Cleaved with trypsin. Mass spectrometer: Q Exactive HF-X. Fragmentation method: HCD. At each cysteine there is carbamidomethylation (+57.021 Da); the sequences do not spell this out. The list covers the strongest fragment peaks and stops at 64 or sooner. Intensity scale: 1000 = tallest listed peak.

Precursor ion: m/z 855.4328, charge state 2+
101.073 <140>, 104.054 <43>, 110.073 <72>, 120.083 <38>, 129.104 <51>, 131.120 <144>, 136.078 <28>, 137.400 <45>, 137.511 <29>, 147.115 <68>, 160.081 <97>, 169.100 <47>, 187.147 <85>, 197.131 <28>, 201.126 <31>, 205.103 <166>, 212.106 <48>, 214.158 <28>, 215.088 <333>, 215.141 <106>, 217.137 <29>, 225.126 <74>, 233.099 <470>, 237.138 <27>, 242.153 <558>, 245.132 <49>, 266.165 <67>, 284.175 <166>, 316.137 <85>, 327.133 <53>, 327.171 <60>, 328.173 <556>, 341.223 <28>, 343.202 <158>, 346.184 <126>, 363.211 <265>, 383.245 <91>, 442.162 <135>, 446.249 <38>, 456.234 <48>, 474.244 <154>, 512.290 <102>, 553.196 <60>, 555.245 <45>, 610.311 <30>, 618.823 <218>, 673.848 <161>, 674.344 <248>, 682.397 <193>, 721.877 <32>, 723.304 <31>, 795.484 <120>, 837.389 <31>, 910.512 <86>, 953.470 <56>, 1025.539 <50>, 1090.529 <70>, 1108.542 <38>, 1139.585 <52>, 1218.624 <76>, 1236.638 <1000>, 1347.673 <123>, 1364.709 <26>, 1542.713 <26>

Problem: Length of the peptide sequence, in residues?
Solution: It contains 15 residues.

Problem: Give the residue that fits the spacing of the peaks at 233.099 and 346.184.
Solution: Gap of 113.085 observed, consistent with residue mass 113.084 for leucine or isoleucine (L/I).

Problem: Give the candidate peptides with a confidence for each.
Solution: MTIQPNDDIGLEVHK
Assignment confidence: very likely, 90%

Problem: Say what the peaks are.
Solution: immonium Q 101.073, immonium M 104.054, immonium H 110.073, y1-H2O 129.104, y1 147.115, int(TI-CO) 187.147, int(TI-H2O) 197.131, a2 205.103, int(PN) 212.106, int(IQ-CO) 214.158, b2-H2O 215.088, int(TI) 215.141, b2 233.099, int(VH) 237.138, int(IQ) 242.153, y2-H2O 266.165, y2 284.175, int(PND) 327.133, b3-H2O 328.173, int(TIQ) 343.202, b3 346.184, y3 383.245, int(PNDD) 442.162, a4 446.249, b4-H2O 456.234, b4 474.244, y4 512.290, int(PNDDI) 555.245, y11-NH3 2+ 610.311, y11 2+ 618.823, y12-H2O 2+ 673.848, y12-NH3 2+ 674.344, y6 682.397, y7 795.484, y8 910.512, y9 1025.539, y10 1139.585, y11-H2O 1218.624, y11 1236.638, y12-NH3 1347.673, y12 1364.709

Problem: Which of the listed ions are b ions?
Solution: b2, b3 and b4.

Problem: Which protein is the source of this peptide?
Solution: Cupin type-2 domain-containing protein (BN424_mp0067, A0A1Z5AYQ9, Carnobacterium maltaromaticum), residues 42 to 56.

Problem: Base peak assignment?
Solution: m/z 1236.638 is identified as y11, representing the last 11 residues (PNDDIGLEVHK), charge 1+.

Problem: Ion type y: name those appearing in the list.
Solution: y1, y2, y3, y4, y6, y7, y8, y9, y10, y11 and y12.